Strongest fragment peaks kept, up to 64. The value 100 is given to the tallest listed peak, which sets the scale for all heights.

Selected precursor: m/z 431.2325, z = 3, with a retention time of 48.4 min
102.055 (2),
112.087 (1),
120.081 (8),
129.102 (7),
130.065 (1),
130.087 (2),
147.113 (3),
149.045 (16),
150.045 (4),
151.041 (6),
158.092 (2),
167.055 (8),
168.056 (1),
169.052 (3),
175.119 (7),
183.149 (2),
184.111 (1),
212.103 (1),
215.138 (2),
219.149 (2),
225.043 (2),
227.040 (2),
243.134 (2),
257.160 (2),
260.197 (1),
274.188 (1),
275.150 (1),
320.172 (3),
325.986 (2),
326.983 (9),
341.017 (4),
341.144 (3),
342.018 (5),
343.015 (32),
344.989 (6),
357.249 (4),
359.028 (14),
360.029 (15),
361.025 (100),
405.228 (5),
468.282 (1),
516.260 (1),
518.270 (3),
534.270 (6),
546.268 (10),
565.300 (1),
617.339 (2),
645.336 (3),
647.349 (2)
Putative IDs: {"RYPEVIEMVR": 0.90}
Elemental formula: C57H94N16O16S
Share of listed intensity explained: 15%
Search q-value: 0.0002
Source protein: Intracellular protease, PfpI family protein (BG04_2621, A0A0B6AK57)
Precursor neutral mass: 1290.676 Da
Stretches of unproven order: R1-Y2, P3-E4
Ions assigned: 546.268 (b4), 175.119 (y1), 534.270 (y4), 405.228 (y3), 320.172 (b2), 645.336 (b5), 518.270 (a4), 647.349 (y5), 617.339 (a5), 102.055 (immonium E), 158.092 (y1-17), 257.160 (y2-17), 112.087 (immonium R-17), 516.260 (y4-18), 274.188 (y2)

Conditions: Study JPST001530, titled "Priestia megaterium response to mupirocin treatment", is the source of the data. This sample is of Priestia megaterium NBRC 15308 = ATCC 14581 origin. Recorded for this sample: strain: NBRC 15308 (ATCC 14581). The digestion used trypsin. Instrument of acquisition: Q Exactive.